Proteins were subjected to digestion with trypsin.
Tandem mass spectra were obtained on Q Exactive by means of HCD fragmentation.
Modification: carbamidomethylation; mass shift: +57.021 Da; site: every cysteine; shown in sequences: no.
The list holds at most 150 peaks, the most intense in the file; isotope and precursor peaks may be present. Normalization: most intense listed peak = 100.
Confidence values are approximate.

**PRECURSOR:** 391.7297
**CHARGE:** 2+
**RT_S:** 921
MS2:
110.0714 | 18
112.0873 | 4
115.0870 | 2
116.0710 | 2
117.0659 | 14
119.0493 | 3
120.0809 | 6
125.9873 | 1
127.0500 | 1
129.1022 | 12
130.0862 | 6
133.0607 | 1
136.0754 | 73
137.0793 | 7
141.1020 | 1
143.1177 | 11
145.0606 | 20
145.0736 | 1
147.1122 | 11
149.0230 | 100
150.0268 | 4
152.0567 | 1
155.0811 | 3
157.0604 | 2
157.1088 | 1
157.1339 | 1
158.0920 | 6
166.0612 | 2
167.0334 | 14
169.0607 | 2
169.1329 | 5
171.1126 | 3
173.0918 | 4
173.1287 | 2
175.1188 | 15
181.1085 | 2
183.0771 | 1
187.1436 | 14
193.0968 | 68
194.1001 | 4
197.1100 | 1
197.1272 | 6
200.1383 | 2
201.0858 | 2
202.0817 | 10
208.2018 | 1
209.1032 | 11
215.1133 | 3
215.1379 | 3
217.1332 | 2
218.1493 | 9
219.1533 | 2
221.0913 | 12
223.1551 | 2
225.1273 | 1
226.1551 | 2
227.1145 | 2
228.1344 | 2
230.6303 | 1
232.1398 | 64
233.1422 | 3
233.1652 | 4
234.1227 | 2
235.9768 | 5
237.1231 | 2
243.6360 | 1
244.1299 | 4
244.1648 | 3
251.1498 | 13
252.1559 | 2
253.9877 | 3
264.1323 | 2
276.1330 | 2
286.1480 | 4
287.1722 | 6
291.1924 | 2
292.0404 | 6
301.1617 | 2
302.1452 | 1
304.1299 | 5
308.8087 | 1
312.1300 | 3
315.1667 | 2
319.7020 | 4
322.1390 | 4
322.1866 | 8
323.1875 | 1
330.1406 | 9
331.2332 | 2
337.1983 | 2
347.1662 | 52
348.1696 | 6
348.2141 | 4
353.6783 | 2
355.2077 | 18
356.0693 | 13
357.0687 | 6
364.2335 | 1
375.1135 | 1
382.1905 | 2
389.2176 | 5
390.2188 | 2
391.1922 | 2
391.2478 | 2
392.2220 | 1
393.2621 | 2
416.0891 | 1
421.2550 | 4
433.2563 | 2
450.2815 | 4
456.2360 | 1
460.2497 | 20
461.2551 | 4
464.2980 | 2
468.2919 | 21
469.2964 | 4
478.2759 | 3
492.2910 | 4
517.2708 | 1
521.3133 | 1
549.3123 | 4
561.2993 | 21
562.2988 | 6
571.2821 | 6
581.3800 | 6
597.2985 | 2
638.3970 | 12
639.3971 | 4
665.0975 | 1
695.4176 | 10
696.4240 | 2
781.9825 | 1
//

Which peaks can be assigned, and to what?
147.1122: y1; 218.1493: y2; 355.2077: y3; 468.2919: y4; 581.3800: y5; 291.1924: y5++; 638.3970: y6; 319.7020: y6++; 695.4176: y7; 348.2141: y7++; 145.0606: b2; 202.0817: b3; 315.1667: b4; 129.1022: y1-H2O; 130.0862: y1-NH3; 200.1383: y2-H2O; 337.1983: y3-H2O; 450.2815: y4-H2O; 127.0500: b2-H2O; 117.0659: a2; 287.1722: a4; 110.0714: imm. H; 219.1533: y2 M+1; 469.2964: y4 M+1; 639.3971: y6 M+1; 696.4240: y7 M+1

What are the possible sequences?
1. SGGILHAK - confident